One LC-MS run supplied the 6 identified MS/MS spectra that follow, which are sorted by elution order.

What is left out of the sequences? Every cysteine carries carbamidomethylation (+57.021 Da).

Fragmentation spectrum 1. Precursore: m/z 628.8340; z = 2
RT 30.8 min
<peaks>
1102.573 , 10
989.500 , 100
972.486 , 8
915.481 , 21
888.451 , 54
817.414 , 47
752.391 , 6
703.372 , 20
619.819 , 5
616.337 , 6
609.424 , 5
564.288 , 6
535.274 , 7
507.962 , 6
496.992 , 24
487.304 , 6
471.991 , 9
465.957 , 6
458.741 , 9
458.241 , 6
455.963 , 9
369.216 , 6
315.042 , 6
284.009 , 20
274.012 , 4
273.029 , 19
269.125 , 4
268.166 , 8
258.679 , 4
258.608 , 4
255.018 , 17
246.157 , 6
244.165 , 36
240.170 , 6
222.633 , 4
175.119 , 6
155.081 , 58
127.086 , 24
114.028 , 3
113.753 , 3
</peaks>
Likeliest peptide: GPITANSEQIAR
Conf.: confident
Error: +1.1 ppm
Neutral mass: 1255.653 Da
Ion assignments: 175.119 is y1, 246.157 is y2, 487.304 is y4, 616.337 is y5, 703.372 is y6, 817.414 is y7, 888.451 is y8, 989.500 is y9, 1102.573 is y10, 155.081 is b2, 268.166 is b3, 369.216 is b4, 972.486 is y9-NH3, 127.086 is a2, 240.170 is a3, 619.819 is precursor-H2O 2+

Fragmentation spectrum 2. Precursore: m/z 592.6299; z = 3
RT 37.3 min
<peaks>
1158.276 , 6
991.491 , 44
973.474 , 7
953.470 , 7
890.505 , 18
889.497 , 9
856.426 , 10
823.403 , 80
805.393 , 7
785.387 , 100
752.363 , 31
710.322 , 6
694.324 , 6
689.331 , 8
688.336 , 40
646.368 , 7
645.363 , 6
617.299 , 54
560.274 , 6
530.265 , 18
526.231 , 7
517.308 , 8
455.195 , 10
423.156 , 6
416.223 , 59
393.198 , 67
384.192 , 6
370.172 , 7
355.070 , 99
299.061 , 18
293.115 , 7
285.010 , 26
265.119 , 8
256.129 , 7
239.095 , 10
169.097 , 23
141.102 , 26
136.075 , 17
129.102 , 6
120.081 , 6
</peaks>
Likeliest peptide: LPSPPMEAPAPASNPSGR
Conf.: probable
Error: +0.4 ppm
Neutral mass: 1774.868 Da
Ion assignments: 416.223 is y4, 530.265 is y5, 617.299 is y6, 688.336 is y7, 785.387 is y8, 393.198 is y8 2+, 856.426 is y9, 953.470 is y10, 752.363 is b7, 823.403 is b8, 991.491 is b10, 384.192 is y8-H2O 2+, 805.393 is b8-H2O, 973.474 is b10-H2O, 141.102 is int AP-CO, 169.097 is int AP, 256.129 is int PAS, 370.172 is int PASN, 455.195 is int PPME, 526.231 is int PPMEA

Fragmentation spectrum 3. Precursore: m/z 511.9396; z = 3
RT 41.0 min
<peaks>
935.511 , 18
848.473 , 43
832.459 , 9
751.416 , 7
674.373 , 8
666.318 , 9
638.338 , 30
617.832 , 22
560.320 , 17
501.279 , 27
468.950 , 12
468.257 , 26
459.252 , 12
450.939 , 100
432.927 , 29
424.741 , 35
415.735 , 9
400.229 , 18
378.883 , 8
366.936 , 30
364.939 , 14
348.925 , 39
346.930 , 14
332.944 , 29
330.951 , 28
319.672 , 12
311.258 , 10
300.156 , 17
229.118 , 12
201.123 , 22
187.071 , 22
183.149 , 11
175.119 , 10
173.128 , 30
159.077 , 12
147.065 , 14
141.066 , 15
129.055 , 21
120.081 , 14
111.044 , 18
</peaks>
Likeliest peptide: ADLDALSPIHTPQR
Conf.: confident
Error: +1.5 ppm
Neutral mass: 1532.797 Da
Ion assignments: 175.119 is y1, 400.229 is y3, 501.279 is y4, 638.338 is y5, 319.672 is y5 2+, 751.416 is y6, 848.473 is y7, 424.741 is y7 2+, 935.511 is y8, 468.257 is y8 2+, 560.320 is y10 2+, 617.832 is y11 2+, 674.373 is y12 2+, 187.071 is b2, 300.156 is b3, 415.735 is y7-H2O 2+, 459.252 is y8-H2O 2+, 159.077 is a2, 173.128 is int LS-CO, 201.123 is int LS, 229.118 is int DL

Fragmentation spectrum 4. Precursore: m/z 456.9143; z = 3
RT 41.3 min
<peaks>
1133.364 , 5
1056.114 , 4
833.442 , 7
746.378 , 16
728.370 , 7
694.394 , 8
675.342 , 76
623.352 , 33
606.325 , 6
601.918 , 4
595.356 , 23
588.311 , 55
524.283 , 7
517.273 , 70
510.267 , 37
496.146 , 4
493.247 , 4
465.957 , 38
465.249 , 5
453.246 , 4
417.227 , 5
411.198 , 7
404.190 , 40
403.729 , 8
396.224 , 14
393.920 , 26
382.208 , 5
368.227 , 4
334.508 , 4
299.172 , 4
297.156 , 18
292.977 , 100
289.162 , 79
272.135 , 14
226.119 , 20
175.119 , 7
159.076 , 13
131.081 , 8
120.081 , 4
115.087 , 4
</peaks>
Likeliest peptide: PQAVGGLASALDNR
Conf.: confident
Error: +3.9 ppm
Neutral mass: 1367.721 Da
Ion assignments: 175.119 is y1, 289.162 is y2, 404.190 is y3, 517.273 is y4, 588.311 is y5, 675.342 is y6, 746.378 is y7, 226.119 is b2, 297.156 is b3, 396.224 is b4, 453.246 is b5, 510.267 is b6, 623.352 is b7, 694.394 is b8, 272.135 is y2-NH3, 728.370 is y7-H2O, 606.325 is b7-NH3, 368.227 is a4, 595.356 is a7, 131.081 is int AS-CO, 159.076 is int AS, 299.172 is int QAV

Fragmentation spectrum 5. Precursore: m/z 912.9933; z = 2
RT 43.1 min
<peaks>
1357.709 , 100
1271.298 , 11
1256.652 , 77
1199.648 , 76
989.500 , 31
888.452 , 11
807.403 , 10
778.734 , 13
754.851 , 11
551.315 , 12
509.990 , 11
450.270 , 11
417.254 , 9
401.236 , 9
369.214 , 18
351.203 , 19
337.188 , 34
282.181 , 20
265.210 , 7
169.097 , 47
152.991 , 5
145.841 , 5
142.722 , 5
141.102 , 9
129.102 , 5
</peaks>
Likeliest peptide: PALSVTGPITANSEQIAR
Conf.: probable
Error: -1.1 ppm
Neutral mass: 1823.972 Da
Ion assignments: 888.452 is y8, 989.500 is y9, 1199.648 is y11, 1256.652 is y12, 1357.709 is y13, 169.097 is b2, 282.181 is b3, 369.214 is b4, 351.203 is b4-H2O, 450.270 is b5-H2O, 551.315 is b6-H2O, 141.102 is a2, 401.236 is int LSVT

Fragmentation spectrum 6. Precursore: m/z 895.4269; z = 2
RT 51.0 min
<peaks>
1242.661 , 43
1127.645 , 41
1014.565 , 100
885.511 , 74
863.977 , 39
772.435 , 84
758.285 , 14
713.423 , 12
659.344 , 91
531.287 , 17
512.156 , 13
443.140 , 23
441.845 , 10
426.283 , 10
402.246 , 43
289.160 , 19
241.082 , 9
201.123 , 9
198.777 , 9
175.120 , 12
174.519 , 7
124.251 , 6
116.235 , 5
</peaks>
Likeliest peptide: Q[Deamidated]EDSSDLELLQELNR
Conf.: confident
Error: +0.8 ppm
Neutral mass: 1788.839 Da
Ion assignments: 175.120 is y1, 289.160 is y2, 402.246 is y3, 531.287 is y4, 659.344 is y5, 772.435 is y6, 885.511 is y7, 1014.565 is y8, 1127.645 is y9, 1242.661 is y10, 241.082 is b2-H2O, 443.140 is b4-H2O, 758.285 is b7-H2O

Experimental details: This sample is of Homo sapiens origin. The fragments were produced by HCD.